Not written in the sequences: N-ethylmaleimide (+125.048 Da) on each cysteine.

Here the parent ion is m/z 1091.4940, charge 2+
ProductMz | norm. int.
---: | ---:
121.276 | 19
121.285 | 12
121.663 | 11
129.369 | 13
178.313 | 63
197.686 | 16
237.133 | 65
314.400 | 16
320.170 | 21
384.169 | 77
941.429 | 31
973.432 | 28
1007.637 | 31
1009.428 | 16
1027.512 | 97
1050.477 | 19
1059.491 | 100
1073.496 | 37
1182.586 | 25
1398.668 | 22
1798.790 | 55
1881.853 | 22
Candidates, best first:
* VHM[Oxidation]PESSTDSDLLSEDYLK (confidence 60%)
Observed mass: 2180.973 Da
Fragment matches: b2 = 237.133; b3-64 = 320.170; b3 = 384.169; y17-64^2 = 941.429; y17^2 = 973.432; b18-18^2 = 1009.428; precursor-64^2 = 1059.491; y10 = 1182.586; y12 = 1398.668; y16 = 1798.790; y17-64 = 1881.853

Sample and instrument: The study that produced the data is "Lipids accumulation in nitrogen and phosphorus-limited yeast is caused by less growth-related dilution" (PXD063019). The study covers Yarrowia lipolytica and Rhodotorula toruloides. Experimental condition: strain: IFO0880; material: cells; method: label-free data-dependent acquisition, Orbitrap Fusion Lumos. Digestion was done with trypsin. Acquired with HCD fragmentation.